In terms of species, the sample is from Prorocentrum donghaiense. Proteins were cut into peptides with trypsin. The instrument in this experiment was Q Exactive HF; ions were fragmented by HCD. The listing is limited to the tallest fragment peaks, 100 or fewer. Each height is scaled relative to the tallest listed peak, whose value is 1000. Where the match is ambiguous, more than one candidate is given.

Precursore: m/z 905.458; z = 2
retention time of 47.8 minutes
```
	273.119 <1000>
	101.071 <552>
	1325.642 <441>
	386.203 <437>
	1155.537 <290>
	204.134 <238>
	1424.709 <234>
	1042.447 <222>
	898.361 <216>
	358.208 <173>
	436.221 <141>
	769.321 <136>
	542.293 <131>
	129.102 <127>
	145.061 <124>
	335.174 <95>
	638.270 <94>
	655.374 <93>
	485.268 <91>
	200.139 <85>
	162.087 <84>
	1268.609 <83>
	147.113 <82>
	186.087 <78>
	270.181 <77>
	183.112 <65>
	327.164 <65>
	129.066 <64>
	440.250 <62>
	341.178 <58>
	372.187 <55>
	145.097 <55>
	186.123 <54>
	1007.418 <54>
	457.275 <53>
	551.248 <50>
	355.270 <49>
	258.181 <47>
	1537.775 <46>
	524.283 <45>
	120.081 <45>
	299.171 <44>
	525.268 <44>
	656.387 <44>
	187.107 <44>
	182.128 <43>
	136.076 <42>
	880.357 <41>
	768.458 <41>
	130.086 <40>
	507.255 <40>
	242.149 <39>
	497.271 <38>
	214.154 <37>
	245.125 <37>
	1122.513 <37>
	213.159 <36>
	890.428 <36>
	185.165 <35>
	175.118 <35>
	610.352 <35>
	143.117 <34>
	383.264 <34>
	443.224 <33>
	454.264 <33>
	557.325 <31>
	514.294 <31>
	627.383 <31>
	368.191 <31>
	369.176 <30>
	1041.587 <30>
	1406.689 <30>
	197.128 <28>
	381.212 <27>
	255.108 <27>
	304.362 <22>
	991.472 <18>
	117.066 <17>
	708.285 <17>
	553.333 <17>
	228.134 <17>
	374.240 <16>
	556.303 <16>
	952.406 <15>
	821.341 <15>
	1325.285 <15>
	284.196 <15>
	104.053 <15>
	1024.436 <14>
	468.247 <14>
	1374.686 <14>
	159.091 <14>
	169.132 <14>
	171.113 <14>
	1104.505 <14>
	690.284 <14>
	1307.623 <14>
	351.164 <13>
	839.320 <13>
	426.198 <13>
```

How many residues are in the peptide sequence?
17 residues in total.

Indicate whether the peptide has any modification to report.
Yes, this peptide carries oxidation on M11.

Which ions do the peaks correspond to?
147.113 -> y1, 204.134 -> y2, 335.174 -> y3, 436.221 -> y4, 551.248 -> y5, 1042.447 -> y9, 1155.537 -> y10, 1268.609 -> y11, 1325.642 -> y12, 1424.709 -> y13, 145.061 -> b2, 273.119 -> b3, 386.203 -> b4, 485.268 -> b5, 542.293 -> b6, 655.374 -> b7, 768.458 -> b8, 1374.686 -> b13, 129.102 -> y1-18, 130.086 -> y1-17, 186.123 -> y2-18, 187.107 -> y2-17, 1024.436 -> y9-18, 1307.623 -> y12-18, 1406.689 -> y13-18, 255.108 -> b3-18, 368.191 -> b4-18, 369.176 -> b4-17, 468.247 -> b5-17, 524.283 -> b6-18, 525.268 -> b6-17, 117.066 -> a2, 245.125 -> a3, 358.208 -> a4, 457.275 -> a5, 514.294 -> a6, 627.383 -> a7, 143.117 -> int GI-28, 171.113 -> int GI, 185.165 -> int IV-28, 186.087 -> int GQ, 213.159 -> int IV, 214.154 -> int QI-28, 242.149 -> int QI, 270.181 -> int IVG, 284.196 -> int GIL, 299.171 -> int GQI, 355.270 -> int ILK, 383.264 -> int IVGI, 101.071 -> Imm-Q, 104.053 -> Imm-M

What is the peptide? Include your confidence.
SGQIVGILKEM(ox)SDTMGK
Confidence in the match: near certain

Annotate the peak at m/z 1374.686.
m/z 1374.686 represents b13, namely the first 13 residues (SGQIVGILKEMSD), charge 1+.

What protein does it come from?
Phage tail tape measure protein (PCOR1329_LOCUS15787, A0ABN9R484, Prorocentrum cordatum), residues 46 to 62.

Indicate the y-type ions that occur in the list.
y1, y2, y3, y4, y5, y9, y10, y11, y12 and y13.